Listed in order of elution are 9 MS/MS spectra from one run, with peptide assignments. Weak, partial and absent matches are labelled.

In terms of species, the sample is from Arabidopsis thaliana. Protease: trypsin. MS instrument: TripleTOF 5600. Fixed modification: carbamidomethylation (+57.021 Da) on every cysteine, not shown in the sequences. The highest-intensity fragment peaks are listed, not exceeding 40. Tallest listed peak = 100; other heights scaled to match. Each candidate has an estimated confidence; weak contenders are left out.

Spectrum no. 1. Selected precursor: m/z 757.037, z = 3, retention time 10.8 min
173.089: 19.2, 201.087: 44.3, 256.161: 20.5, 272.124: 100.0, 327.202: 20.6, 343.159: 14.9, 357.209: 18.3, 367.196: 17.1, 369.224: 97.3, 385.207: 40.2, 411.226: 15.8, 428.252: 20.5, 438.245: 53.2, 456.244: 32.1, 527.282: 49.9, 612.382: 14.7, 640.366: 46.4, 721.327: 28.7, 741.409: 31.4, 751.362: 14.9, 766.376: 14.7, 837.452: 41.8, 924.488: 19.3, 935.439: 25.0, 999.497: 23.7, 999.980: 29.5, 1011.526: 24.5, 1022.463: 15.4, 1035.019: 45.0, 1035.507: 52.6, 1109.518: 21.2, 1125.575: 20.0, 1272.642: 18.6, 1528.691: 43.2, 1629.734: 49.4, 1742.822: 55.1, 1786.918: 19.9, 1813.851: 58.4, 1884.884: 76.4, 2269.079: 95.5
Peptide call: AEALAALTSAFNSSPSSKS(ph)PPR
Estimated confidence: firm
Intensity explained: 87% | Backbone bonds with an ion: 13 of 21
Peaks accounted for: 201.087 -> b2, 272.124 -> b3, 327.202 -> internal-ALAA, 367.196 -> b4-H2O, 369.224 -> y3, 385.207 -> b4, 428.252 -> a5, 438.245 -> y4-H3PO4, 456.244 -> b5, 527.282 -> b6, 640.366 -> b7, 721.327 -> y13(2+), 741.409 -> b8, 751.362 -> y6, 766.376 -> y15-H3PO4(2+), 837.452 -> y8-H3PO4, 924.488 -> y9-H3PO4, 935.439 -> y8, 999.497 -> y19(2+), 1011.526 -> y10-H3PO4, 1022.463 -> y9, 1035.019 -> y20(2+), 1109.518 -> y10, 1125.575 -> y11-H3PO4, 1272.642 -> y12-H3PO4, 1528.691 -> y14, 1629.734 -> y15, 1742.822 -> y16, 1786.918 -> y18-H3PO4, 1813.851 -> y17, 1884.884 -> y18, 2269.079 -> prec

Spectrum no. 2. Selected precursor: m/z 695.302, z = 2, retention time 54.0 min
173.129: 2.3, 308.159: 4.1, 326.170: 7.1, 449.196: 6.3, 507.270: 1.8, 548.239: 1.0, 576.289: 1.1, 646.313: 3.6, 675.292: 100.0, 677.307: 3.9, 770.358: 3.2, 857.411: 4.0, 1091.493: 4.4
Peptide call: SLSFSGHS(ph)FQGR
Estimated confidence: good
Other possibilities: SLSFS(ph)GHSFQGR - speculative
Intensity explained: 14% | Backbone bonds with an ion: 1 of 11 | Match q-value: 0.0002
Peaks accounted for under the best match: 173.129 -> a2, 507.270 -> y4, 576.289 -> y5-H3PO4, 646.313 -> prec-H3PO4(2+), 770.358 -> y7-H3PO4, 857.411 -> y8-H3PO4, 1091.493 -> y10-H3PO4

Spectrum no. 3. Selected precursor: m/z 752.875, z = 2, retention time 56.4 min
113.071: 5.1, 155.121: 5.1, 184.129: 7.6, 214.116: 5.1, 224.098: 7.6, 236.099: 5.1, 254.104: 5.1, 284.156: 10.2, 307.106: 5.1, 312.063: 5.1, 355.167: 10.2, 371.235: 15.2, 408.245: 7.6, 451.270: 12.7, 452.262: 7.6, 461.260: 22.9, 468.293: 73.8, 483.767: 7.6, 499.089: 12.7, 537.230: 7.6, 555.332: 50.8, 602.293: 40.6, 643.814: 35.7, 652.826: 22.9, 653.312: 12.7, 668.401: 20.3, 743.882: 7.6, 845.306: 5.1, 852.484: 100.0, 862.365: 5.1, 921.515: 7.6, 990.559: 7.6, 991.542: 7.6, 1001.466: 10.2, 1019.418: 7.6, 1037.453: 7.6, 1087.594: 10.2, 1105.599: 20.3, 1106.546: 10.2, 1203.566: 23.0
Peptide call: ISTPSS(ph)PSLSPPVR
Estimated confidence: firm
Intensity explained: 75% | Backbone bonds with an ion: 8 of 13 | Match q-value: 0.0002
Peaks accounted for: 284.156 -> b3-H2O, 371.235 -> y3, 451.270 -> y4-NH3, 461.260 -> y9-H3PO4(2+), 468.293 -> y4, 555.332 -> y5, 602.293 -> y11(2+), 643.814 -> y12-H2O(2+), 652.826 -> y12(2+), 668.401 -> y6, 743.882 -> prec-H2O(2+), 852.484 -> y8, 921.515 -> y9-H3PO4, 1001.466 -> y9-H2O, 1037.453 -> b10, 1105.599 -> y11-H3PO4, 1106.546 -> y10, 1203.566 -> y11

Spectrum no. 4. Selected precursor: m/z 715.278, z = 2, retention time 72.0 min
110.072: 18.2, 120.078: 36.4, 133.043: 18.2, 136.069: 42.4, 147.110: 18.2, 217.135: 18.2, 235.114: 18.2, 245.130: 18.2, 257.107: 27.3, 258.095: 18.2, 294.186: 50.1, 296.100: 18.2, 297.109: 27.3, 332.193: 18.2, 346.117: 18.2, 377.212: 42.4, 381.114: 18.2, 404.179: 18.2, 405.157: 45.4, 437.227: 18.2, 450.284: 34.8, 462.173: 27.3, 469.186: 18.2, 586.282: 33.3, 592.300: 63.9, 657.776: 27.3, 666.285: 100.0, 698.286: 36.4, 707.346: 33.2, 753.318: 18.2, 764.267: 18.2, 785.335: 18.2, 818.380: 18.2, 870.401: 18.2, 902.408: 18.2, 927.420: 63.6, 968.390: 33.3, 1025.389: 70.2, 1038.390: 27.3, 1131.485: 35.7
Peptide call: CPFGYDSQT(ph)FK
Estimated confidence: fair
Other possibilities: CPFGYDS(ph)QTFK - speculative
Peaks accounted for under the best match: 133.043 -> a1, 147.110 -> y1, 258.095 -> b2, 294.186 -> y2, 377.212 -> y3-H3PO4, 405.157 -> b3, 462.173 -> b4, 586.282 -> y10-H3PO4(2+), 592.300 -> y5-H3PO4, 666.285 -> prec-H3PO4(2+), 707.346 -> y6-H3PO4, 870.401 -> y7-H3PO4, 927.420 -> y8-H3PO4, 968.390 -> y7, 1025.389 -> y8, 1038.390 -> b9-H3PO4

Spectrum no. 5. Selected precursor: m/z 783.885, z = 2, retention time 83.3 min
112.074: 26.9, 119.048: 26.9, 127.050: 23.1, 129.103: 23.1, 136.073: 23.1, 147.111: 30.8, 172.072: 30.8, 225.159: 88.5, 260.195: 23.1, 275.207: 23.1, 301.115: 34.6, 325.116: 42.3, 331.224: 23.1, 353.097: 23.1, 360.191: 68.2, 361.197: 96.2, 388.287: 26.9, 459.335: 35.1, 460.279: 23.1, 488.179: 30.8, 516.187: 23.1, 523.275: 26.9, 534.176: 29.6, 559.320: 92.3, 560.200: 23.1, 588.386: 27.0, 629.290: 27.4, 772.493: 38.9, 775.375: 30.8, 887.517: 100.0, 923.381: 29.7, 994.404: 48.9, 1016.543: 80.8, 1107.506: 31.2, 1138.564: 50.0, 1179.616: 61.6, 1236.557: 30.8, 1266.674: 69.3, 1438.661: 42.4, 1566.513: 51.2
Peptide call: GNESYEDAIEALKK
Estimated confidence: firm
Intensity explained: 39% | Backbone bonds with an ion: 10 of 13 | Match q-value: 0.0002
Peaks accounted for: 129.103 -> y1-H2O, 136.073 -> immonium Y, 147.111 -> y1, 172.072 -> b2, 275.207 -> y2, 301.115 -> b3, 388.287 -> y3, 459.335 -> y4, 534.176 -> b5-NH3, 772.493 -> y7, 775.375 -> prec-NH3(2+), 887.517 -> y8, 1016.543 -> y9, 1179.616 -> y10, 1266.674 -> y11

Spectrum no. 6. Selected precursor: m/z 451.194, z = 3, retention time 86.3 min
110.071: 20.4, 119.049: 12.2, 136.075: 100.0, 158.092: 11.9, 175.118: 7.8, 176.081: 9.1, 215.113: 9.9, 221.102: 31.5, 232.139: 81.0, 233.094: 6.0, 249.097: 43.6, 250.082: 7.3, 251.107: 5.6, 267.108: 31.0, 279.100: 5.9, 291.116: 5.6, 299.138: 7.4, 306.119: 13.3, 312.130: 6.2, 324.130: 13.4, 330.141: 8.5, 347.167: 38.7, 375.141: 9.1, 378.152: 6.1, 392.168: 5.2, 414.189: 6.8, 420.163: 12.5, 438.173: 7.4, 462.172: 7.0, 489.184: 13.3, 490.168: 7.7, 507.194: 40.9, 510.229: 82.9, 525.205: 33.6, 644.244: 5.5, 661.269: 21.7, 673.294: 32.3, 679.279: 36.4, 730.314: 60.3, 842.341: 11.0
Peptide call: EHGNSPGYYDGR
Estimated confidence: firm
Intensity explained: 83% | Backbone bonds with an ion: 10 of 11 | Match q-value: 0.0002
Peaks accounted for: 110.071 -> immonium H, 136.075 -> immonium Y, 158.092 -> y1-NH3, 175.118 -> y1, 215.113 -> y2-NH3, 232.139 -> y2, 249.097 -> b2-H2O, 267.108 -> b2, 279.100 -> internal-YD, 306.119 -> b3-H2O, 324.130 -> b3, 330.141 -> y3-NH3, 347.167 -> y3, 414.189 -> y7(2+), 420.163 -> b4-H2O, 438.173 -> b4, 507.194 -> b5-H2O, 510.229 -> y4, 525.205 -> b5, 661.269 -> b7-H2O, 673.294 -> y5, 679.279 -> b7, 730.314 -> y6, 842.341 -> b8

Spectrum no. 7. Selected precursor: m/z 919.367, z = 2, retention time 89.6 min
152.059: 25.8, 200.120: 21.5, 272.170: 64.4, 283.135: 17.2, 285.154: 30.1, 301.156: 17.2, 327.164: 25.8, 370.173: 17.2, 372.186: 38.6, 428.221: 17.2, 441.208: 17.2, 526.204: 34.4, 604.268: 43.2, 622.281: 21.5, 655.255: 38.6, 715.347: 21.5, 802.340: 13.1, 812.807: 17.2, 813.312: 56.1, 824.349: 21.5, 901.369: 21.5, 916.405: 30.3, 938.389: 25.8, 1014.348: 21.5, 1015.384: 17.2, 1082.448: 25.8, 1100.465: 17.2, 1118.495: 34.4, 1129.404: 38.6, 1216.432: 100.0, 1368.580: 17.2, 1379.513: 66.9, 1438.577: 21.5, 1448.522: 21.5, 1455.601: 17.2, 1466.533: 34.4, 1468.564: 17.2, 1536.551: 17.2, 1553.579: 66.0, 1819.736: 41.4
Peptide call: AAAASSYSDNSGTESS(ph)PR
Estimated confidence: good
Other possibilities: AAAASSYSDNSGTES(ph)SPR - speculative
Intensity explained: 74% | Backbone bonds with an ion: 13 of 17
Peaks accounted for under the best match: 272.170 -> y2, 285.154 -> b4, 372.186 -> b5, 428.221 -> y4-H3PO4, 441.208 -> b6-H2O, 526.204 -> y4, 604.268 -> b7-H2O, 622.281 -> b7, 655.255 -> y5, 715.347 -> y7-H3PO4, 812.807 -> y15(2+), 813.312 -> y7, 824.349 -> b9, 916.405 -> y9-H3PO4, 938.389 -> b10, 1082.448 -> b12, 1129.404 -> y10, 1216.432 -> y11, 1368.580 -> y13-H3PO4, 1379.513 -> y12, 1448.522 -> y13-H2O, 1455.601 -> y14-H3PO4, 1466.533 -> y13, 1468.564 -> b16-H3PO4, 1536.551 -> y14-NH3, 1553.579 -> y14

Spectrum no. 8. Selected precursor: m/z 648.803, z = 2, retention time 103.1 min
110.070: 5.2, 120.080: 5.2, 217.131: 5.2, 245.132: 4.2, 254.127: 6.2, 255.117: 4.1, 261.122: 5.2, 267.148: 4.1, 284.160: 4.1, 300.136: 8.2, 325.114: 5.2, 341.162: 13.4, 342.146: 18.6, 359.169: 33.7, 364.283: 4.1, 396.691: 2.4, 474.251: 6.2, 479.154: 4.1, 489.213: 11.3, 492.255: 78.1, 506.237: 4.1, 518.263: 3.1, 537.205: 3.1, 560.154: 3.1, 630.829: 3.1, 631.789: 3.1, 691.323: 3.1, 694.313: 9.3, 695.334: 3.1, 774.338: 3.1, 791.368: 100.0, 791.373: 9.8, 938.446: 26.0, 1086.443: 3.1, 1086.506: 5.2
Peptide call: NPFFPSDPYGR
Estimated confidence: good
Intensity explained: 75% | Backbone bonds with an ion: 4 of 10 | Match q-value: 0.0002
Peaks accounted for: 120.080 -> immonium F, 261.122 -> internal-PY, 341.162 -> b3-H2O, 342.146 -> b3-NH3, 359.169 -> b3, 489.213 -> b4-NH3, 492.255 -> y4, 506.237 -> b4, 694.313 -> y6, 774.338 -> y7-NH3, 791.368 -> y7, 938.446 -> y8

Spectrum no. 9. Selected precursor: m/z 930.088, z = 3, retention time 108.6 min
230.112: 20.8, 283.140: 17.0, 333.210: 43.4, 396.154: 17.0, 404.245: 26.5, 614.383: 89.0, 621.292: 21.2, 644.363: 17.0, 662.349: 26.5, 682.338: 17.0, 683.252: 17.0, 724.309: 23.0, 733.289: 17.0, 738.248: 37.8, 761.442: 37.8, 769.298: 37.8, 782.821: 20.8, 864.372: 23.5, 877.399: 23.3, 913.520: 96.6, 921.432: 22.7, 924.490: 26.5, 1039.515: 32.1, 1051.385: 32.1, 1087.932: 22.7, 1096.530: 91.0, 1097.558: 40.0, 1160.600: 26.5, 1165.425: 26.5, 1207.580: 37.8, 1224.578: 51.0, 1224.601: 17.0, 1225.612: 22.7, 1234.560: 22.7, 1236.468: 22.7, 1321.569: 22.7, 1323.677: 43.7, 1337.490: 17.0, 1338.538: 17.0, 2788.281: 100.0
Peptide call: AGDST(ph)PEELANATQVQGDYM(ox)PIASVK
Estimated confidence: fair
Other possibilities: AGDS(ph)TPEELANATQVQGDYM(ox)PIASVK - speculative
Peaks accounted for under the best match: 230.112 -> internal-TQ, 333.210 -> y3, 404.245 -> y4, 614.383 -> y6, 738.248 -> b7, 769.298 -> b8-H3PO4, 924.490 -> y8, 1039.515 -> y9, 1051.385 -> b10, 1096.530 -> y10, 1165.425 -> b11, 1207.580 -> y11-NH3, 1224.601 -> y11, 1225.612 -> y11 isotope, 1236.468 -> b12, 1321.569 -> y24-H2O(2+), 1323.677 -> y12